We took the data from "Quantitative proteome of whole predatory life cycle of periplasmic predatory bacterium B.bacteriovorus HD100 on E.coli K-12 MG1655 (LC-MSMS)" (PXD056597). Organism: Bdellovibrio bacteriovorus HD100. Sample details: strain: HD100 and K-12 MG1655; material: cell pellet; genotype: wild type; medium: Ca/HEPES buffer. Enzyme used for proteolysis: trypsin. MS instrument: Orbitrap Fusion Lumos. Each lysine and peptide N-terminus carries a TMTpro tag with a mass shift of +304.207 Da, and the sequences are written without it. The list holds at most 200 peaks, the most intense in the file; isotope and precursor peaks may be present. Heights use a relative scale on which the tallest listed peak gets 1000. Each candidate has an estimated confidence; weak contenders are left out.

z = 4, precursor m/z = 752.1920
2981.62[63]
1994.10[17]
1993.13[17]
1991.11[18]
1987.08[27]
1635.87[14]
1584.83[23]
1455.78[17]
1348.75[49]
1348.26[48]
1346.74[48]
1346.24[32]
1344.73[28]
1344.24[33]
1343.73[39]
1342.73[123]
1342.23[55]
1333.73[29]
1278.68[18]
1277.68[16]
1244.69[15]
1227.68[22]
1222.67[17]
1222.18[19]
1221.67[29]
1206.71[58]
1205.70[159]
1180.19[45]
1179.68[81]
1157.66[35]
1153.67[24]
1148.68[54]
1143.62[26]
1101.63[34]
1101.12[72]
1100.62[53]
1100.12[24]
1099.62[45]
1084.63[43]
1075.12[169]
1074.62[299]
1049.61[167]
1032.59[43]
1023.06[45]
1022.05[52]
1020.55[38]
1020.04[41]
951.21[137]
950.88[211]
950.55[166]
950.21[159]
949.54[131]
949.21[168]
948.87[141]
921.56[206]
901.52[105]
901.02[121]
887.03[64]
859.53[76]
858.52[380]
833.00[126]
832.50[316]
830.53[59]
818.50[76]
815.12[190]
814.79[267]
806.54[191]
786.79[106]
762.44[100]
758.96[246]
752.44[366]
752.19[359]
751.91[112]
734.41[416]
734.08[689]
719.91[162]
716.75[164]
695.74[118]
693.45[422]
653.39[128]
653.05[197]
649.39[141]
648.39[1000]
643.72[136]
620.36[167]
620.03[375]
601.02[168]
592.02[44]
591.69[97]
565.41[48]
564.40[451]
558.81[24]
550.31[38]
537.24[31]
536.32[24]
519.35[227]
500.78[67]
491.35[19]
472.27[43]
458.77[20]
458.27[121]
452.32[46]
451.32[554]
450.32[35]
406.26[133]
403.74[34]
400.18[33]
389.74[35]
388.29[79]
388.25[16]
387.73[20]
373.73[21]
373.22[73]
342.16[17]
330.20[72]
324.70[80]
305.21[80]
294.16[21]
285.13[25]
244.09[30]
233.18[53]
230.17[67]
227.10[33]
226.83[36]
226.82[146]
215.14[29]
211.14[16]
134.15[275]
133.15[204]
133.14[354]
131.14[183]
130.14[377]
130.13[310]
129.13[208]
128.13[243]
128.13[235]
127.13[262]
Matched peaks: 127.13 [tag reporter], 128.13 [tag reporter], 128.13 [tag reporter], 129.13 [tag reporter], 130.13 [tag reporter], 130.14 [tag reporter], 131.14 [tag reporter], 133.14 [tag reporter], 133.15 [tag reporter], 134.15 [tag reporter], 211.14 [internal PL], 227.10 [internal EP], 244.09 [internal QD], 285.13 [internal FH], 294.16 [internal HGV], 305.21 [cleaved tag], 342.16 [internal FHG], 400.18 [internal GVQD], 406.26 [b1], 451.32 [y1], 452.32 [y1+i], 491.35 [a2], 519.35 [b2], 564.40 [y2], 565.41 [y2+i], 601.02 [b10^3], 620.03 [b11^3], 620.36 [b11^3+i], 648.39 [b3], 649.39 [b3+i], 653.05 [b12^3], 653.39 [b12^3+i], 693.45 [y3], 695.74 [b13^3], 716.75 [y13^3], 734.08 [b14^3], 734.41 [b14^3+i], 752.19 [prec^4], 752.44 [prec^4+i], 758.96 [b8^2], 786.79 [y15^3], 814.79 [b16^3], 815.12 [b16^3+i], 830.53 [a5], 832.50 [b9^2], 833.00 [b9^2+i], 858.52 [b5], 859.53 [b5+i], 901.02 [b10^2], 901.52 [b10^2+i], 921.56 [y5], 1032.59 [y6-NH3], 1049.61 [y6], 1074.62 [y13^2], 1075.12 [y13^2+i], 1084.63 [b7], 1100.62 [b14^2], 1101.12 [b14^2+i], 1148.68 [y7], 1179.68 [y15^2], 1180.19 [y15^2+i], 1205.70 [y8], 1206.71 [y8+i], 1221.67 [b16^2], 1222.18 [b16^2+i], 1222.67 [b16^2+2i]
Sequences that fit:
1. TIEPLPEKFHGVQDIEIK	0.99
Elemental formula: C120[13C]21H228N26[15N]6O38 | Calculated mass: 3004.7419 Da | Matched intensity: 74% | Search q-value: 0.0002 | Species: Bdellovibrio bacteriovorus | Observed mass: 3004.739 Da | Order not shown by the fragments: P4-L5, P6-E7